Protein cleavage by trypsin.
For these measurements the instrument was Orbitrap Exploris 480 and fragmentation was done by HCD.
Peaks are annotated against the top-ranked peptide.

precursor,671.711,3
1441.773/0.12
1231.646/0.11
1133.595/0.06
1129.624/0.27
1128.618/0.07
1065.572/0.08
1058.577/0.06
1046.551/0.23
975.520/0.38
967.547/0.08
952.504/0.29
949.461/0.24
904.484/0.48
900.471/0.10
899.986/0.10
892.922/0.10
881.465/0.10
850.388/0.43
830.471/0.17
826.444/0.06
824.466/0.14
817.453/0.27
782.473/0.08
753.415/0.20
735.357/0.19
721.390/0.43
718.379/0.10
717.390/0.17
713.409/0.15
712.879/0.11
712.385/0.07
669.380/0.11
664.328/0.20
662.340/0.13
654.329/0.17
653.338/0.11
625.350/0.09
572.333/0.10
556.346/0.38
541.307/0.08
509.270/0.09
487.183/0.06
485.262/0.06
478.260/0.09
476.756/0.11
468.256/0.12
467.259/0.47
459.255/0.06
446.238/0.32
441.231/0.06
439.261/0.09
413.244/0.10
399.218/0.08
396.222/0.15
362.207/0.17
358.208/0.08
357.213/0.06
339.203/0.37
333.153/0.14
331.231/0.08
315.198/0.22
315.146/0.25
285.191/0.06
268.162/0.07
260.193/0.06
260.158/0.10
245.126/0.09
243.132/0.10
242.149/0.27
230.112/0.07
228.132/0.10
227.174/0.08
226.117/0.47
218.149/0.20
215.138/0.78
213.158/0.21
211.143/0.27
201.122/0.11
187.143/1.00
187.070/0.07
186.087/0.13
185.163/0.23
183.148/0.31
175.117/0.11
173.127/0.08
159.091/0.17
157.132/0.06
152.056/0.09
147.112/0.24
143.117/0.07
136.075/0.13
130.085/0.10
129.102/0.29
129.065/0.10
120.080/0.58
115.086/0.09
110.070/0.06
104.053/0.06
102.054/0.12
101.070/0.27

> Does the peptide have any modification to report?
No, nothing to report.

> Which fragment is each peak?
ion	m/z
y1	147.112
y2	218.149
y3	331.231
y5	556.346
y7	817.453
y8	904.484
y9	975.520
y10	1046.551
y12	1231.646
y14	1441.773
y14^2+	721.390
y16^2+	826.444
y17^2+	899.986
b2	215.138
b3	362.207
b4	459.255
b5	572.333
b6	669.380
b7	782.473
b9	967.547
y1-18	129.102
y1-17	130.085
y2-17	201.122
y14-18^2+	712.385
y14-17^2+	712.879
a2	187.143
int(AAS)	230.112
int(PLG)	268.162
int(PQI)	339.203
int(IFP)	358.208
int(PLGQ)	396.222
int(PLGQA)	467.259
imm. Q	101.070
imm. F	120.080

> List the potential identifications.
TIFPIPLGQAASFNPQIAK
Confidence: firm, 99%

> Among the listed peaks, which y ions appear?
y1, y2, y3, y5, y7, y8, y9, y10, y12, y14, y16 and y17.

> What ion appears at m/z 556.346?
mz=556.346; ion=y5; description=the last 5 residues (PQIAK), charge 1+

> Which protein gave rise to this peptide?
beta-glucosidase (bglX_4, A0A6N2WM23, Bacteroides intestinalis), residues 113 to 131; the same sequence is also encoded elsewhere (other genes: 2).